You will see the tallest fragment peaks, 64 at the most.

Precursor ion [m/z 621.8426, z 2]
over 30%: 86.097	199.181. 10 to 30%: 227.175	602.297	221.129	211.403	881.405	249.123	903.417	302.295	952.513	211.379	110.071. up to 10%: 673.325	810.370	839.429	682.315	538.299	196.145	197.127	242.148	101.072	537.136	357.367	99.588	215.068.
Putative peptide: ILLTEAPM[+15.9949]NPK (very likely, 90%)
Elemental formula: C55H95N13O17S
Monoisotopic mass: 1241.6690 Da
Share of listed intensity explained: 58%
Cleavages seen: 4 of 10
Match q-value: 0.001
Order taken from the database: T4-E5, P7-K11
Peak identities: {"Imm-L/I": 86.097, "a_2": 199.181, "b_2": 227.175, "y_5-CH4SO": 538.299, "y_5": 602.297, "y_6": 673.325, "y_8-CH4SO": 839.429, "y_8": 903.417, "y_9-CH4SO": 952.513}

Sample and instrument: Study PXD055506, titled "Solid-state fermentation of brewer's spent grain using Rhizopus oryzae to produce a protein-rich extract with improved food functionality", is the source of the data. The study covers Hordeum vulgare and Rhizopus arrhizus. Sample conditions: treatment: solid-state fermentation with Rhizopus oryzae; material: brewer's spent grain. Protease for the digest: trypsin. Note that the data were acquired on Q Exactive HF with HCD fragmentation.